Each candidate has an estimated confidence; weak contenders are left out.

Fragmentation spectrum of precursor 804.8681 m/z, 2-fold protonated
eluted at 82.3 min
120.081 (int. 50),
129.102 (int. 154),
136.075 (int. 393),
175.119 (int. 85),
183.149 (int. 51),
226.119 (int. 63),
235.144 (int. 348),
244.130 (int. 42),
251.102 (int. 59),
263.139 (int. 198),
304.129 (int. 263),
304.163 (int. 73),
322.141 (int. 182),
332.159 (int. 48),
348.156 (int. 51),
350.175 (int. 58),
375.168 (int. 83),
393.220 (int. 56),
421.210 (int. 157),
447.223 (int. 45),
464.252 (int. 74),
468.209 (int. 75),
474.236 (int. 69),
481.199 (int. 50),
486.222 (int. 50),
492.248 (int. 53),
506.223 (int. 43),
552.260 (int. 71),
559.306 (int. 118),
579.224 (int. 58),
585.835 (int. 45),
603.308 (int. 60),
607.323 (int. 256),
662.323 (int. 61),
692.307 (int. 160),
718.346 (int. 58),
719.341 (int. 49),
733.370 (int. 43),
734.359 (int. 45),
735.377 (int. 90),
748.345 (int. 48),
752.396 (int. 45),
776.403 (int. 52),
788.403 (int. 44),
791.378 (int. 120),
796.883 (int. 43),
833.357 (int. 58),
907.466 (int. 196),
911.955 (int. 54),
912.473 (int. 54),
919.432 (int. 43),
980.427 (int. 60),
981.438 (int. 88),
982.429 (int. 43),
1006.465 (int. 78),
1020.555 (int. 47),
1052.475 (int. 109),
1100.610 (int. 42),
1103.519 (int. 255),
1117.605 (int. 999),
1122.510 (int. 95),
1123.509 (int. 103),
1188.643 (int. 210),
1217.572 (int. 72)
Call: YVENPSQVLNC[Carboxymethyl]ER
How sure: 0.99
Close rivals: none in contention
Calculated monoisotopic mass: 1607.7250 Da
Explained intensity: 29%
Bond coverage: 10 of 12
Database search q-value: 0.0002
Protein's organism: Homo sapiens
Stretches of unproven order: Y1-V2, N10-C11
Explained peaks: 136.075 immonium Y | 235.144 a2 | 1103.519 y9 | 263.139 b2 | 692.307 y5 | 791.378 y6 | 175.119 y1 | 1006.465 y8 | 304.163 y2 | 1217.572 y10 | 552.260 y9²⁺ | 579.224 y4 | 506.223 b4 | 919.432 y7
Probable second peptide in the scan: ASYVAPLTAQPATYR (2+, m/z 804.92): 322.141 b3 | 421.210 b4 | 492.248 b5 | 607.323 y5 | 735.377 y6 | 907.466 y8 | 1020.555 y9 | 1117.605 y10 | 1188.643 y11

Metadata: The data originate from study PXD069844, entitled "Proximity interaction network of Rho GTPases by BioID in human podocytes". Source species: Homo sapiens. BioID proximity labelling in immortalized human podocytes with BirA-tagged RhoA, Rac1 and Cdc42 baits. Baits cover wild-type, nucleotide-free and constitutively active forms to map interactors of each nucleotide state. The sample: material: immortalized podocytes, streptavidin pulldown; treatment: BioID bait Rac1; genotype: nucleotide-free mutant. The proteins had been digested by trypsin. Which instrument? Orbitrap Fusion.